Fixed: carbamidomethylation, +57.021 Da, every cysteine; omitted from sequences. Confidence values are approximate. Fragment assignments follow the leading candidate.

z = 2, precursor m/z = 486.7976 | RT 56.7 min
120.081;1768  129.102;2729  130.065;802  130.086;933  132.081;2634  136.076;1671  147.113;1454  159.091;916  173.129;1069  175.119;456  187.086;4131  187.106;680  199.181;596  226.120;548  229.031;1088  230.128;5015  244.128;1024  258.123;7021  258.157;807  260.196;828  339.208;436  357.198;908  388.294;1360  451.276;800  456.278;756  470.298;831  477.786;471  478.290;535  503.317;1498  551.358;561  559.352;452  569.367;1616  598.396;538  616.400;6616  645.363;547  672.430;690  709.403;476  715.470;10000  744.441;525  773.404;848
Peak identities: 147.11 -> y1; 260.20 -> y2; 388.29 -> y3; 503.32 -> y4; 616.40 -> y5; 715.47 -> y6; 451.28 -> y7 2+; 258.12 -> b2; 357.20 -> b3; 129.10 -> y1-H2O; 130.09 -> y1-NH3; 598.40 -> y5-H2O; 230.13 -> a2; 477.79 -> precursor-H2O 2+; 478.29 -> precursor-NH3 2+; 244.13 -> int DK; 456.28 -> int VLDK; 470.30 -> int LDKL; 159.09 -> imm(W)
Best hit: AWVLDKLK
Probability correct: 99%
Runners-up: none in contention
PTMs: none; Chemical formula: C47H77N11O11; Theoretical neutral mass: 971.5804 Da; Error: +0.3 ppm; Explained intensity: 66%; Cleavages seen: 7 of 7; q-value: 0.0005; Neutral mass: 971.581 Da; Cleavage: one end was not made by the enzyme

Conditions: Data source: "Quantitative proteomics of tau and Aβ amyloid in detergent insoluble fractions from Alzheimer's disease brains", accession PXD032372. Sample source (organism): Homo sapiens. Recorded for this sample: material: frontal cortex; clinical group: Alzheimer's disease. Enzyme: trypsin. Recorded with HCD fragmentation (instrument: Orbitrap Eclipse).